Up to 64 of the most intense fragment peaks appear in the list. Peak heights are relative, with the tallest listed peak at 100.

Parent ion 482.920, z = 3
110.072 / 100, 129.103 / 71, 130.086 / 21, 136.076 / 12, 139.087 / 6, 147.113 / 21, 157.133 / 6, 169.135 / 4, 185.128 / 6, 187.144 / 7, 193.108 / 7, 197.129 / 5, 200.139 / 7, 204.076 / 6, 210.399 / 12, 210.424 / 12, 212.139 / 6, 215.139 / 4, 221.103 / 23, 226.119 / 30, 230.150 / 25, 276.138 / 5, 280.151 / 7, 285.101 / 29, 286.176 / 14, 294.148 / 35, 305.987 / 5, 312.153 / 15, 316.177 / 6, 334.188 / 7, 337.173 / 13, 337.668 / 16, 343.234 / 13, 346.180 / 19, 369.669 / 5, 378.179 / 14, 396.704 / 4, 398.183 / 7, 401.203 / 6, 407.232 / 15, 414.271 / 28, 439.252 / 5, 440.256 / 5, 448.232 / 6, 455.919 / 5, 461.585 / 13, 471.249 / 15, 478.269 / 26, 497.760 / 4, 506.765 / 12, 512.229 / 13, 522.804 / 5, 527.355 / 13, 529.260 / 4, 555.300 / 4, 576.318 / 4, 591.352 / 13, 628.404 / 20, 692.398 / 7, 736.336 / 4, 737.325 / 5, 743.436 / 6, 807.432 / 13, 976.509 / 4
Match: HM[Oxidation]INKDTLAIM[Oxidation]K (99%)
Modifications: oxidation on M2 and oxidation on M11
Formula: C61H107N17O19S2
Explained intensity: 67%
Stretches of unproven order: H1-M2
Ions assigned:
110.072 H immonium
129.103 y1-H2O+
294.148 y2+
285.101 b2+
414.271 y4-CH4SO+
478.269 y4+
230.150 y2-CH4SO+
221.103 b2-CH4SO+
147.113 y1+
130.086 y1-NH3+
628.404 y6-CH4SO+
312.153 b5-NH3++
407.232 y3+
378.179 b6++
286.176 internal-TLA
343.234 y3-CH4SO+
807.432 y7+
591.352 y5+
527.355 y5-CH4SO+
512.229 b4+
461.585 precursor-CH4SO+++
692.398 y6+
398.183 b3+
334.188 b3-CH4SO+
448.232 b4-CH4SO+
401.203 internal-DTLA
369.669 b6-NH3++
276.138 y2-H2O+

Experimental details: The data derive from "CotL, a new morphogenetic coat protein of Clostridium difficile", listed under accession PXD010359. The biological material was derived from Clostridioides difficile 630. Recorded for this sample: strain: 630; material: spores; extract: total spore proteins, urea 8 M. Digested with trypsin. Acquired on Q Exactive HF with HCD.